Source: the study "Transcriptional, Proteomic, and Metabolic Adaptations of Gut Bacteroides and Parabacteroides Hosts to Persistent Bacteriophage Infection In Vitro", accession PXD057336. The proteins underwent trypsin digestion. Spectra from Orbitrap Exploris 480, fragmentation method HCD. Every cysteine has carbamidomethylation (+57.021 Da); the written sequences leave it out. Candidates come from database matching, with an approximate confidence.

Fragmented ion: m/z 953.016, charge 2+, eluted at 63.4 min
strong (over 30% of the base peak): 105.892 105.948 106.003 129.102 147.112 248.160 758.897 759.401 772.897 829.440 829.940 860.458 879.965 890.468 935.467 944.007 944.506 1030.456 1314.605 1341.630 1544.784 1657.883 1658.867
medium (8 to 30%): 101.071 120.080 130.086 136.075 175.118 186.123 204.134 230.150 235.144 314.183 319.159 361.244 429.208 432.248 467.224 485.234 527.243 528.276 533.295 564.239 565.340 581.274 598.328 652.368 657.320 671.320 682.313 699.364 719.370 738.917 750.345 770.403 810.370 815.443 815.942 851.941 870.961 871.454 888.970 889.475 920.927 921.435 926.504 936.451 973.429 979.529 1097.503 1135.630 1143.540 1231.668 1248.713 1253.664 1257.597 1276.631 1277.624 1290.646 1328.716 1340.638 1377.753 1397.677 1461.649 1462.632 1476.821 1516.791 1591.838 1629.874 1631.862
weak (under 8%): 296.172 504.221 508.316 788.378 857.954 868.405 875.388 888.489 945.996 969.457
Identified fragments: 101.071 -> immonium Q, 120.080 -> immonium F, 129.102 -> y1-H2O+, 130.086 -> y1-NH3+, 147.112 -> y1+, 186.123 -> b2+, 230.150 -> y2-H2O+, 248.160 -> y2+, 296.172 -> b3-H2O+, 314.183 -> b3+, 361.244 -> y3+, 429.208 -> b4+, 508.316 -> y4+, 528.276 -> b5+, 565.340 -> y5+, 652.368 -> y6+, 657.320 -> b6+, 699.364 -> b13++, 738.917 -> y13++, 770.403 -> b7+, 772.897 -> b14++, 829.440 -> b15++, 829.940 -> b15++ isotope, 851.941 -> y15-NH3++, 860.458 -> y15++, 870.961 -> b16-H2O++, 871.454 -> b16-NH3++, 879.965 -> b16++, 926.504 -> b8+, 944.007 -> precursor-H2O++, 944.506 -> precursor-NH3++, 979.529 -> y9+, 1135.630 -> y10+, 1248.713 -> y11+, 1253.664 -> b11+, 1377.753 -> y12+, 1476.821 -> y13+, 1516.791 -> a14+, 1544.784 -> b14+, 1591.838 -> y14+, 1629.874 -> a15+, 1657.883 -> b15+
Proposed peptides:
  GKQDVEIRPMVSGFITK (prob. 99%)
PTMs: none; Elemental formula: C84H141N23O25S; Theoretical neutral mass: 1904.0190 Da; Backbone bonds with an ion: 13 of 16; Stretches of unproven order: G1-K2, P9-V11